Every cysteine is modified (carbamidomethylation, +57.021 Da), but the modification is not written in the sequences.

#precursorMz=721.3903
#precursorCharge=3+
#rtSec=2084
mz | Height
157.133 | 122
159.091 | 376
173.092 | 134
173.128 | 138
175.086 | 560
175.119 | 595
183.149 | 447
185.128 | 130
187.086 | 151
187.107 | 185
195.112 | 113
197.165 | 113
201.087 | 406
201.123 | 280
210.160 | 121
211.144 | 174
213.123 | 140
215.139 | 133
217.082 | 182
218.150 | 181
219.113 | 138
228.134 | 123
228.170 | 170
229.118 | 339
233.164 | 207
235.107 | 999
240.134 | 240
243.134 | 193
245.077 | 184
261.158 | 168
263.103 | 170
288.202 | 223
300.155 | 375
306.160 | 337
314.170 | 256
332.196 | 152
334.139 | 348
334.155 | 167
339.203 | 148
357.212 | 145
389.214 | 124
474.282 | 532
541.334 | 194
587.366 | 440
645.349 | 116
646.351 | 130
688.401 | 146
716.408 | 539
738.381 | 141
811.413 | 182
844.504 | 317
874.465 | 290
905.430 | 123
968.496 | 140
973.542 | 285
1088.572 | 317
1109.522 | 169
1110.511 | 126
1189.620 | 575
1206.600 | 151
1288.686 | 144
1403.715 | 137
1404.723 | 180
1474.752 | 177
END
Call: KVEALFADVTDEKELWLR - possible, 50% or KVEALFADVTDEKEIWLR - possible, 50%
Leucine and isoleucine cannot be told apart here.
Labelled peaks, assuming the first: 157.13 -> AL-CO internal, 159.09 -> imm W, 173.09 -> EA-CO internal, 173.13 -> VT-CO internal, 175.12 -> y1, 185.13 -> AL internal, 201.09 -> EA internal, 201.12 -> VT internal, 210.16 -> b2-H2O, 211.14 -> b2-NH3, 215.14 -> EL-CO internal, 217.08 -> TD internal, 219.11 -> FA internal, 228.17 -> b2, 229.12 -> VE internal, 233.16 -> LF-CO internal, 243.13 -> EL internal, 245.08 -> DE internal, 261.16 -> LF internal, 288.20 -> y2, 300.16 -> VEA internal, 314.17 -> EAL internal, 332.20 -> ALF internal, 334.14 -> FAD internal, 339.20 -> b3-H2O, 357.21 -> b3, 474.28 -> y3, 541.33 -> b5, 587.37 -> y4, 688.40 -> b6, 716.41 -> y5, 811.41 -> y13^2, 844.50 -> y6, 874.47 -> b8, 973.54 -> b9, 1088.57 -> y8, 1288.69 -> y10, 1403.72 -> y11, 1404.72 -> y11 isotope, 1474.75 -> y12

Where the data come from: The protease here was trypsin. Fragmentation was carried out by HCD, with Q Exactive as the instrument.